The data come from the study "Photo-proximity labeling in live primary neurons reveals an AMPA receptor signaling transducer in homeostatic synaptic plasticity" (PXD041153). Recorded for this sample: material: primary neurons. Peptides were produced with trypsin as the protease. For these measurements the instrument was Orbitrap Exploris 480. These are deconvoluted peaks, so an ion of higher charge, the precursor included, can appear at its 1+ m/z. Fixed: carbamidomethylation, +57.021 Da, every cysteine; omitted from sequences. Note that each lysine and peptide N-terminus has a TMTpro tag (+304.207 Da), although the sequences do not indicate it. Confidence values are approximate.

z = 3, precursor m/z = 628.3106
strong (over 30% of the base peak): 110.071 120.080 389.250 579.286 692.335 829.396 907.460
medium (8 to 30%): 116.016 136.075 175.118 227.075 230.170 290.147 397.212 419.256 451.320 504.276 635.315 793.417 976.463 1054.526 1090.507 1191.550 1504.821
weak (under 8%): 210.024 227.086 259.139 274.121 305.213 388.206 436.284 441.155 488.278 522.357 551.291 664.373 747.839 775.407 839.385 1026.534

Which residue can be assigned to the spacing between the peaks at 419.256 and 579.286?
Between the peaks lies a gap of 160.030, matching cysteine (C) with carbamidomethylation, for which the residue mass is 160.031.

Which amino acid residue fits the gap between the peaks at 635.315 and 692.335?
Difference 57.020, in line with glycine (G) (residue mass 57.021).

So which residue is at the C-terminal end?
It is arginine (R).

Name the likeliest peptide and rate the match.
NCLTNFHGMDLTR 0.99

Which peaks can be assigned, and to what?
m/z 175.118: y1 +R
m/z 389.250: y3 +LT
m/z 504.276: y4 +D
m/z 635.315: y5 +M
m/z 692.335: y6 +G
m/z 829.396: y7 +H
m/z 976.463: y8 +F
m/z 1090.507: y9 +N
m/z 1191.550: y10 +T
m/z 419.256: b1 +N
m/z 579.286: b2 +C
m/z 793.417: b4 +LT
m/z 907.460: b5 +N
m/z 1054.526: b6 +F
m/z 747.839: b10^2
m/z 259.139: y2-NH3
m/z 775.407: b4-H2O
m/z 551.291: a2
m/z 664.373: a3
m/z 1026.534: a6
m/z 274.121: int. CL
m/z 441.155: int. HGMD
m/z 110.071: Imm-H
m/z 120.080: Imm-F
m/z 305.213: whole tag

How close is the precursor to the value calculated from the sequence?
The m/z should be 628.3123 in theory, so the error is -2.7 ppm.

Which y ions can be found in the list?
y1, y3, y4, y5, y6, y7, y8, y9 and y10.